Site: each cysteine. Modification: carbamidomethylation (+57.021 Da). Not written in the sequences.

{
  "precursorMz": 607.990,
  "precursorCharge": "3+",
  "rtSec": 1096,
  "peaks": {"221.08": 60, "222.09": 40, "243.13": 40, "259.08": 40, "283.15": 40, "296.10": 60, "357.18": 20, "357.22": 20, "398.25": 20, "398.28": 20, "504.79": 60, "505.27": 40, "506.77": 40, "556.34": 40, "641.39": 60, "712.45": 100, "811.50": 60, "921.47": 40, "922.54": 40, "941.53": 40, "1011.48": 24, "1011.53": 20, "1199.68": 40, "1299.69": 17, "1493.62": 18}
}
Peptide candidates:
- SQPLPTEEEVAAQPVVK (probable)
Modified residues: none | Share of listed intensity explained: 34% | Bond coverage: 4 of 16 | Measured neutral mass: 1820.948 Da
Interpreted peaks:
712.45 y7
641.39 y6
811.50 y8
505.27 b5-H2O
922.54 y9-H2O
1011.48 b9
1299.69 y12

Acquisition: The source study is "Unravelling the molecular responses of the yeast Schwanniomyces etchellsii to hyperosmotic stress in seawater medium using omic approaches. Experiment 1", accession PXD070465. Recorded for this sample: organism: Schwanniomyces etchellsii; strain: CECT 11406; material: yeast cells. The enzyme used for digestion was trypsin. These spectra were measured on TripleTOF 6600+.